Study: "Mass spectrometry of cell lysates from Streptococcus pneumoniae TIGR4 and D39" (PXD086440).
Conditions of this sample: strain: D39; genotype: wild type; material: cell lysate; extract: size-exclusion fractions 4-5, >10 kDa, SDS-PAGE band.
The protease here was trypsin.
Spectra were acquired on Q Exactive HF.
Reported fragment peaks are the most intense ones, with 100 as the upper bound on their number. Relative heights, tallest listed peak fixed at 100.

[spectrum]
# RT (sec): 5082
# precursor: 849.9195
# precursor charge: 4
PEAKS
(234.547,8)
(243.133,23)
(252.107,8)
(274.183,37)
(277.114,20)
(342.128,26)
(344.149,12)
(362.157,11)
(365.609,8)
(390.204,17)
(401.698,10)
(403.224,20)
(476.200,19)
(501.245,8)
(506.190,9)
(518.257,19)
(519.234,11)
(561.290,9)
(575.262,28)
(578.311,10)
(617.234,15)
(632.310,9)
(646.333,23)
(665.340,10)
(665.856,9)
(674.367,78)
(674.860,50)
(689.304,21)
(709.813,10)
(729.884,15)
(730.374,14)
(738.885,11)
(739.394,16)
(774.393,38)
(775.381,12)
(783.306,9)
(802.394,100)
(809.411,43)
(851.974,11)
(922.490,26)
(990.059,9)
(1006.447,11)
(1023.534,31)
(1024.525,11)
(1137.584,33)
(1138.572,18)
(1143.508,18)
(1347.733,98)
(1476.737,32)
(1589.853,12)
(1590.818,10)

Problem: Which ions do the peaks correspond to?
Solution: 243.133 = internal EL, 252.107 = internal HN, 274.183 = y2, 342.128 = internal PED, 344.149 = b3-H2O, 362.157 = b3, 390.204 = internal FEL, 401.698 = b8++, 403.224 = y3, 476.200 = b4, 518.257 = y4, 575.262 = b5, 665.856 = y11-NH3++, 674.367 = y11++, 689.304 = b7, 709.813 = b13++, 729.884 = y12-H2O++, 730.374 = y12-NH3++, 738.885 = y12++, 739.394 = y12++ M+1, 774.393 = a8, 802.394 = b8, 809.411 = y6, 851.974 = y14++, 922.490 = y7, 1023.534 = y8, 1137.584 = y9, 1143.508 = b11, 1347.733 = y11, 1589.853 = y13

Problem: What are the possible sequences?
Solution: SHHNVGGLPEDM[+15.9949]QFELIEPLNTLYKDEVR
Est. probability: 0.99

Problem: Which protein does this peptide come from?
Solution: GMP synthase [glutamine-hydrolyzing] (guaA, Q04JQ8, Streptococcus pneumoniae), residues 352 to 380.

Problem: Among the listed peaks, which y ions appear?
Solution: y2, y3, y4, y6, y7, y8, y9, y11, y12, y13 and y14.